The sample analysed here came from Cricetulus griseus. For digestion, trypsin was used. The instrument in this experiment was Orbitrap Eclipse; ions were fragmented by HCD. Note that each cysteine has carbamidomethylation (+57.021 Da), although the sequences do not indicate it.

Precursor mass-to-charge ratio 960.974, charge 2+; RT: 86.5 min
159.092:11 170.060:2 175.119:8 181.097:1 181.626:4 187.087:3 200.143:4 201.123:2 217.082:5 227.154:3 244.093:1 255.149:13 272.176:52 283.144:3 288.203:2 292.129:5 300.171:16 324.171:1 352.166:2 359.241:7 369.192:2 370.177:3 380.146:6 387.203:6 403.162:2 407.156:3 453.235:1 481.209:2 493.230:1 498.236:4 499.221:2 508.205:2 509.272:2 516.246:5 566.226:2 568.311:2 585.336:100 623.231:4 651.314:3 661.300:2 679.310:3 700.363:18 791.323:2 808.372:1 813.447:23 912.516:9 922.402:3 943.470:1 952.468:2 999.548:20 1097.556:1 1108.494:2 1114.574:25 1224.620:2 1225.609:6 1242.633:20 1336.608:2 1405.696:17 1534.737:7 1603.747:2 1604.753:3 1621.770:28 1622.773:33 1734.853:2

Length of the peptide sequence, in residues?
Its length is 16 residues.

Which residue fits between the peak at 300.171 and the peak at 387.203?
Gap of 87.032 observed, consistent with residue mass 87.032 for serine (S).

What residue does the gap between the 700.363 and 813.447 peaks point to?
Observed difference: 113.084. Matching residue: leucine or isoleucine (L/I). Residue mass: 113.084.

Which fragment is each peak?
175.119 is y1 +R | 288.203 is y2 +L | 359.241 is y3 +A | 585.336 is y5 +PE | 700.363 is y6 +D | 813.447 is y7 +L | 912.516 is y8 +V | 999.548 is y9 +S | 1114.574 is y10 +D | 1242.633 is y11 +Q | 1405.696 is y12 +Y | 1534.737 is y13 +E | 1621.770 is y14 +S | 1734.853 is y15 +I | 300.171 is b2 +WI | 387.203 is b3 +S | 516.246 is b4 +E | 679.310 is b5 +Y | 922.402 is b7 +QD | 1108.494 is b9 +SV | 1336.608 is b11 +LD | 568.311 is y5-17 | 1097.556 is y10-17 | 1224.620 is y11-18 | 1225.609 is y11-17 | 1603.747 is y14-18 | 1604.753 is y14-17 | 369.192 is b3-18 | 498.236 is b4-18 | 661.300 is b5-18 | 272.176 is a2 | 651.314 is a5 | 201.123 is int(IS) | 217.082 is int(SE) | 244.093 is int(QD) | 292.129 is int(YQ) | 380.146 is int(SEY) | 407.156 is int(YQD) | 493.230 is int(ISEY) | 508.205 is int(SEYQ) | 159.092 is imm W | 1622.773 is y14 13C

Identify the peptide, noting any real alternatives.
- WISEYQDSVLDPEALR (99%)

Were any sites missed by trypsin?
None present.